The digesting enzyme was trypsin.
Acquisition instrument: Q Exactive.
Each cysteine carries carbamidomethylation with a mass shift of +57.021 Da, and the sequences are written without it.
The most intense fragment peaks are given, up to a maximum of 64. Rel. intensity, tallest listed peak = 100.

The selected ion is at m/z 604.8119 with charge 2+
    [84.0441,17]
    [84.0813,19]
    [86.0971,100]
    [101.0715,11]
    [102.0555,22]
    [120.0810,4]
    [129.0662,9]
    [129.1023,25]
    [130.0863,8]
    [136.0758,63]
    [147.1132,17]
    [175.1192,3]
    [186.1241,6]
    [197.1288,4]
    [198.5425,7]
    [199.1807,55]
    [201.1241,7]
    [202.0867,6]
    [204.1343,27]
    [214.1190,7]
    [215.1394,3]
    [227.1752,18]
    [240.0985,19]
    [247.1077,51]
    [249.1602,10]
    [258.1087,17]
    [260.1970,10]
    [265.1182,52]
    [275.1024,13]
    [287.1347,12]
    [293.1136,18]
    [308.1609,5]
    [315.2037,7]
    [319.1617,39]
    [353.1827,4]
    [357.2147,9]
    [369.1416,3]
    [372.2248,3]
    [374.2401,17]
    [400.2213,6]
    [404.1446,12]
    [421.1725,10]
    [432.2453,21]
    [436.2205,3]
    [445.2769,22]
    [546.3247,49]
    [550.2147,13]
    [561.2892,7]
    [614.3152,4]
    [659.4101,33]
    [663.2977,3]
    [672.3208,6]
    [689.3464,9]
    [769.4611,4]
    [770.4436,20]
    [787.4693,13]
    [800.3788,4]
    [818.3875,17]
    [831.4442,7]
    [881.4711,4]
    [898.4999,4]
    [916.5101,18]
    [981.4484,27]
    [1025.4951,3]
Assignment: EYEQLTANLK
Match confidence: near certain
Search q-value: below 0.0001
Measured neutral mass: 1207.609 Da
Stretches of unproven order: E1-Y2
Assigned peaks:
86.0971	L/I immonium
136.0758	Y immonium
265.1182	a2
546.3247	y5
659.4101	y6
129.1023	y1-H2O
102.0555	a1
445.2769	y4
770.4436	y7-NH3
84.0813	K-NH3 immonium
240.0985	EQ-H2O internal
916.5101	y8
293.1136	b2
147.1132	y1
258.1087	EQ internal
84.0441	E-H2O immonium
374.2401	y3
550.2147	b4
275.1024	b2-H2O
787.4693	y7
404.1446	b3-H2O
287.1347	TAN internal
101.0715	Q immonium
421.1725	YEQ internal
260.1970	y2
357.2147	y3-NH3
130.0863	y1-NH3
400.2213	LTAN internal
197.1288	LT-H2O internal
769.4611	y7-H2O
898.4999	y8-H2O
663.2977	b5
215.1394	LT internal